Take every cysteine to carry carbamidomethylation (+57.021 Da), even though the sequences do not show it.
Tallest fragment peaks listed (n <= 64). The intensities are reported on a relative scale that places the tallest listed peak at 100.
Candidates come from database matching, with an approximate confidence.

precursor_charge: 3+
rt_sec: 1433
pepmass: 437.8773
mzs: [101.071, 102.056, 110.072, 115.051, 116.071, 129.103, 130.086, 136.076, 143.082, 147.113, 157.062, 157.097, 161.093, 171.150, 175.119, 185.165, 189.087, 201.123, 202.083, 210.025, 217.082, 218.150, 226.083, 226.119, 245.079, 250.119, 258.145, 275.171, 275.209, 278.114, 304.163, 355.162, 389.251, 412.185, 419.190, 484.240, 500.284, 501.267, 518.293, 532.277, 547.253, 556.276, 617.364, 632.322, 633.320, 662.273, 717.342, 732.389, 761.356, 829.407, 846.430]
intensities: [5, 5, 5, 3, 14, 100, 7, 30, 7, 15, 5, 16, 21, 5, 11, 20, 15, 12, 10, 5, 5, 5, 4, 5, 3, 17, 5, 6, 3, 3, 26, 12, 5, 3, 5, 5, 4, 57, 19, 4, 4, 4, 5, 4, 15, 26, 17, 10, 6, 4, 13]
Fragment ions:
immonium E: 102.056
y1-H2O: 129.103
y1-NH3: 130.086
immonium Y: 136.076
y1: 147.113
a2: 161.093
b2: 189.087
y2: 275.209
y3: 389.251
y4-H2O: 500.284
y4-NH3: 501.267
y4: 518.293
y5: 617.364
y6: 732.389
y7-NH3: 829.407
y7: 846.430
Peptide candidates:
- TSNYNDVENKK (confidence 99%)
Modified residues: none | Error: -0.1 ppm | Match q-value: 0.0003 | From protein: Uncharacterized protein (PBANKA_0707700, A0A509AFT4) | Measured neutral mass: 1310.610 Da

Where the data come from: The protease here was trypsin. Acquired on Q Exactive Plus.